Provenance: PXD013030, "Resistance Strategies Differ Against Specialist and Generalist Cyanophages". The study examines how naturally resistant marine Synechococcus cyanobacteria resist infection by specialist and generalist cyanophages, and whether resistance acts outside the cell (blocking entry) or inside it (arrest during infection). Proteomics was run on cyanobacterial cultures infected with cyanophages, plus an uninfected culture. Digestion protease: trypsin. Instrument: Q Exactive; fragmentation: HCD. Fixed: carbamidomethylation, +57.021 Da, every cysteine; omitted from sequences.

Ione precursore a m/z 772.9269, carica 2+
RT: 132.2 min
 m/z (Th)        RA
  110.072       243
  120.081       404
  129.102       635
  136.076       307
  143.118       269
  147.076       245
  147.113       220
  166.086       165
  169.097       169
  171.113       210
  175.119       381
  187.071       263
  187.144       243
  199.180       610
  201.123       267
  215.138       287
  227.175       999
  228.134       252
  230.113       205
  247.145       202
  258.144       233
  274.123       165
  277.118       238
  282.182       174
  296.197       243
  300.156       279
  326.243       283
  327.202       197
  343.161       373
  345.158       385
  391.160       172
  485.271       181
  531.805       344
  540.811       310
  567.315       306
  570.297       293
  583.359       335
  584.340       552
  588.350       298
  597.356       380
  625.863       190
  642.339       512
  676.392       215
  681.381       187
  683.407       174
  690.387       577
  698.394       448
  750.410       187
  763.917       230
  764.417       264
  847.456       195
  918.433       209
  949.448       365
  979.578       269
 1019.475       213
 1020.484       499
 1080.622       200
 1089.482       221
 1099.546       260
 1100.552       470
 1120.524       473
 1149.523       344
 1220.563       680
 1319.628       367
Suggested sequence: KGQAGQKPALTIGEF, probability 0.99
Modifications: none | Molecular formula: C69H113N19O21 | Monoisotopic mass: 1543.8358 Da | Precursor mass error: +2.2 ppm | Matched intensity: 28% | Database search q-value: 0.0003 | Measured neutral mass: 1543.839 Da
Explained peaks:
166.086 y1
750.410 y7
847.456 y8
570.297 b6
698.394 b7
979.578 b10
1080.622 b11
540.811 b11++
597.356 b12++
625.863 b13++
690.387 b14++
277.118 y2-H2O
169.097 b2-NH3
531.805 b11-H2O++
588.350 b12-H2O++
763.917 parent-H2O++
764.417 parent-NH3++
282.182 PAL internal
300.156 IGE internal
120.081 imm F